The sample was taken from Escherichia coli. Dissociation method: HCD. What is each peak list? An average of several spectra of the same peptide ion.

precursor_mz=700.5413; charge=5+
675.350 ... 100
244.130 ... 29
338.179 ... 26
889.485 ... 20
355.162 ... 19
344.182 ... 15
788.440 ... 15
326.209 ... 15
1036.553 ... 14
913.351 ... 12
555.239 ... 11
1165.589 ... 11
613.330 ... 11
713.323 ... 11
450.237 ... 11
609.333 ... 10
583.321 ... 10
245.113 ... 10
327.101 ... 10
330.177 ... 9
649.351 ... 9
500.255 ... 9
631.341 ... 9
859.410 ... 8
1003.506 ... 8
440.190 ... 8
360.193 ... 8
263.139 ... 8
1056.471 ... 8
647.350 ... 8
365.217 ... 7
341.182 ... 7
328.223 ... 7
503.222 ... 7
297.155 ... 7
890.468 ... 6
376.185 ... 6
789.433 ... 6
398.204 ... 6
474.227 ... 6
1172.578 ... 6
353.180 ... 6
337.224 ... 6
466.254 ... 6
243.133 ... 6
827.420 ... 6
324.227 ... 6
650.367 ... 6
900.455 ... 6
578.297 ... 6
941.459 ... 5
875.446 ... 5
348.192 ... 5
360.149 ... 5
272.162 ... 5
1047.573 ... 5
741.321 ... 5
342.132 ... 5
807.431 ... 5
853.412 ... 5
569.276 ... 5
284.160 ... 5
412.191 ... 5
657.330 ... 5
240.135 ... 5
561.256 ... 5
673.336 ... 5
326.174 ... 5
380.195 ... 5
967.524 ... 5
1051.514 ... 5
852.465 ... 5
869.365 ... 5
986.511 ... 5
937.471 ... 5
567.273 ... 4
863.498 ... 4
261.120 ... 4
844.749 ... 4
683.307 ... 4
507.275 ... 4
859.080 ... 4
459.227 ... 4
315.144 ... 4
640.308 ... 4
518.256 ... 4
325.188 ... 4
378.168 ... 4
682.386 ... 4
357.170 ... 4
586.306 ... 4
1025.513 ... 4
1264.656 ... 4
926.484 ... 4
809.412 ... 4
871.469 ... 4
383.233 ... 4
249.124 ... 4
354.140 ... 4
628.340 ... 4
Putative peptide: FSLSTLPAADFPNLDDWQSEVEFTLPQATMK - 90%
Molecular formula: C159H236N36O51S; Share of listed intensity explained: 42%; Bonds covered: 11 of 30; Source protein: Beta sliding clamp (dnaN, P0A988); Protein positions: 106-136; Stretches of unproven order: F1-L3, S4-L6, P7-D10, F11-E20, A28-K31
Assignments:
mz,ion
240.14,PAA internal
261.12,y2-NH3
297.16,PQA internal
325.19,PNL internal
330.18,b3-H2O
338.18,y6^2
348.19,b3
355.16,PAAD internal
376.19,VEF internal
378.17,EFT internal
383.23,TLPA internal
398.20,PQAT internal
450.24,y4
518.26,b5-H2O
555.24,PNLDD internal
578.30,y5
631.34,b6-H2O
649.35,b6
657.33,y6-H2O
675.35,y6
741.32,PNLDDW internal
788.44,y7
789.43,y7 isotope
871.47,y8-H2O
889.49,y8
1003.51,b10
1036.55,y9
1165.59,y10
1264.66,y11